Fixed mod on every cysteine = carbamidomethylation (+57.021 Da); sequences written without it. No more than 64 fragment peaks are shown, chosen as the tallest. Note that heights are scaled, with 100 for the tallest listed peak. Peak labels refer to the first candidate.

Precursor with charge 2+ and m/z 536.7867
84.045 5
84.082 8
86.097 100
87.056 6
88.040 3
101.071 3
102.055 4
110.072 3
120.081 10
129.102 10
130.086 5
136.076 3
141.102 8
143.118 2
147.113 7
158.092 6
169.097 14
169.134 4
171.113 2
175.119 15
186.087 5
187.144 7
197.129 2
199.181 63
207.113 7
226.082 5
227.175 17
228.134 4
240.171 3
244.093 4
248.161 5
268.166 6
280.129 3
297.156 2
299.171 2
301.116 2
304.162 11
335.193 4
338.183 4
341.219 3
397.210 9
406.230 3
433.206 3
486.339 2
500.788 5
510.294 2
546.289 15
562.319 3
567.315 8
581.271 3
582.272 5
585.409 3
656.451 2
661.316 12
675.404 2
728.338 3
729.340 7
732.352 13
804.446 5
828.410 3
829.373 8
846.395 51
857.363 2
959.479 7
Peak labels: 175.119 is y1, 304.162 is y2, 433.206 is y3, 546.289 is y4, 661.316 is y5, 732.352 is y6, 846.395 is y7, 959.479 is y8, 227.175 is b2, 341.219 is b3, 158.092 is y1-17, 829.373 is y7-17, 199.181 is a2, 186.087 is internal-NA, 228.134 is internal-LN, 299.171 is internal-LNA, 301.116 is internal-NAD, 84.045 is immonium E-18, 86.097 is immonium L/I, 87.056 is immonium N, 88.040 is immonium D, 102.055 is immonium E
Possible peptides:
1) LLNADLEER (almost certain, 99%)
Modifications: none
Mass error: +2.6 ppm
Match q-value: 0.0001
Protein match: histidine kinase (hsfB, Q1D1F8)
Precursor neutral mass: 1071.559 Da
Order not fixed by the main ion series: none

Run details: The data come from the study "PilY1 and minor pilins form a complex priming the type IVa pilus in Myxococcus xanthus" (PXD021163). Organism(s): Myxococcus xanthus DK 1622. Sample details: strain: DK1622 derivative. The sample was digested using trypsin. Mass spectrometer: Q Exactive.